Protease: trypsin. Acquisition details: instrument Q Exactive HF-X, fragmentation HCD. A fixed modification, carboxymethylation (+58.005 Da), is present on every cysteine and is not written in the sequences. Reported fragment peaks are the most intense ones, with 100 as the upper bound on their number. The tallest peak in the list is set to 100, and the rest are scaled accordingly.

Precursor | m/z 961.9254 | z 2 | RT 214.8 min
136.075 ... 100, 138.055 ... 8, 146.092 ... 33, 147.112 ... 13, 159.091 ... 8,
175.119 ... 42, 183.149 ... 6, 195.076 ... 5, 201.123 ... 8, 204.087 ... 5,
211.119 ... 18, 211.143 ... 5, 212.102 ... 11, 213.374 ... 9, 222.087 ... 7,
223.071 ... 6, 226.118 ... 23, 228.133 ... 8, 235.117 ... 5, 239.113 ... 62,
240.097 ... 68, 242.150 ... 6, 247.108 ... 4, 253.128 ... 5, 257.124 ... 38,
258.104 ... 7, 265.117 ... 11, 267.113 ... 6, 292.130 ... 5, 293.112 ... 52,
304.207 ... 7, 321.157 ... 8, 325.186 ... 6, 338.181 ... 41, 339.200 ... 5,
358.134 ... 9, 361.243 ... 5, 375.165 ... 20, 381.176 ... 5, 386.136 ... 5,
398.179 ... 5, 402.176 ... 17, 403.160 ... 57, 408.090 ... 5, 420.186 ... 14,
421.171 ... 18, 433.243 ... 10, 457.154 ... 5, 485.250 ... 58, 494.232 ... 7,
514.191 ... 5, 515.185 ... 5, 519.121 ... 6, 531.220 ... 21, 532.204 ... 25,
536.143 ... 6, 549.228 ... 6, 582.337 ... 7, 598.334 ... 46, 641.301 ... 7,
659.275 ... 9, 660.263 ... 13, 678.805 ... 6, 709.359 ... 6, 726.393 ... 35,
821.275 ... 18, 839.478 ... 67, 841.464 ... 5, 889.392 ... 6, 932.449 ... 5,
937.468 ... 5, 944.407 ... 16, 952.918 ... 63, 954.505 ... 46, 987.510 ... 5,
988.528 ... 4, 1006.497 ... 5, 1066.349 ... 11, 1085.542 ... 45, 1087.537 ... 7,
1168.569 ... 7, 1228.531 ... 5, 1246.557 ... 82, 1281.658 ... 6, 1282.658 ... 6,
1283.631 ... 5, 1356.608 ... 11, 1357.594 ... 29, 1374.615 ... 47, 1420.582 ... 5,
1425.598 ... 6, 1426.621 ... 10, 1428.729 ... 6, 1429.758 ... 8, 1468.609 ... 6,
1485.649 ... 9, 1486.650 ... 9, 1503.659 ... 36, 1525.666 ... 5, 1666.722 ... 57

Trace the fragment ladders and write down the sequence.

The precursor at m/z 961.9254, charge 2+, has a neutral mass of 1921.836 Da.

y fragments, read from the C-terminus, starting with one water and one proton (19.018):
y1 175.119: +156.101 = R
y2 338.181: +163.062 = Y
y3 485.250: +147.069 = F
y4 598.334: +113.084 = L/I
y5 726.393: +128.059 = Q
y6 839.478: +113.085 = L/I
y7 954.505: +115.027 = D
y8 1085.542: +131.037 = M
y9 1246.557: +161.015 = C(+58.01)
y10 1374.615: +128.058 = Q
y11 1503.659: +129.044 = E
y12 1666.722: +163.063 = Y
The gap from the last y ion to the whole peptide (MH+) is 256.12, which corresponds to tentatively Q + Q

b ladder as read from the N-terminus, with a proton (1.007) as the base:
b2 257.124: +256.117 = tentatively Q + Q
b3 420.186: +163.062 = Y
b4 549.228: +129.042 = E

The steps fix (256.117 Da)YEQCMDLQLFYR, where a mass stands for residues that they leave open. L stands for leucine or isoleucine, which have the same mass.

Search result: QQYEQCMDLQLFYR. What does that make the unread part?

The gap of 256.117 is QQ, calculated 256.117.
Whole peptide: calculated 1921.834 Da, measured 1921.836.

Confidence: 0.99
Fragment annotation: 175.119 y_1; 338.181 y_2; 485.250 y_3; 598.334 y_4; 726.393 y_5; 839.478 y_6; 954.505 y_7; 1085.542 y_8; 1246.557 y_9; 1374.615 y_10; 1503.659 y_11; 1666.722 y_12; 257.124 b_2; 420.186 b_3; 549.228 b_4; 321.157 y_2-NH3; 709.359 y_5-NH3; 937.468 y_7-NH3; 1356.608 y_10-H2O; 1357.594 y_10-NH3; 678.805 y_10-H2O 2+; 1485.649 y_11-H2O; 239.113 b_2-H2O; 240.097 b_2-NH3; 402.176 b_3-H2O; 403.160 b_3-NH3; 531.220 b_4-H2O; 532.204 b_4-NH3; 659.275 b_5-H2O; 660.263 b_5-NH3; 821.275 b_6-NH3; 1066.349 b_8-H2O; 1420.582 b_11-H2O; 952.918 parent-H2O 2+; 242.150 int. LQ; 265.117 int. YE-CO; 292.130 int. QY; 293.112 int. YE; 408.090 int. CMD; 421.171 int. QYE; 536.143 int. QCMD; 136.075 immonium Y; 1486.650 y_11-H2O M+1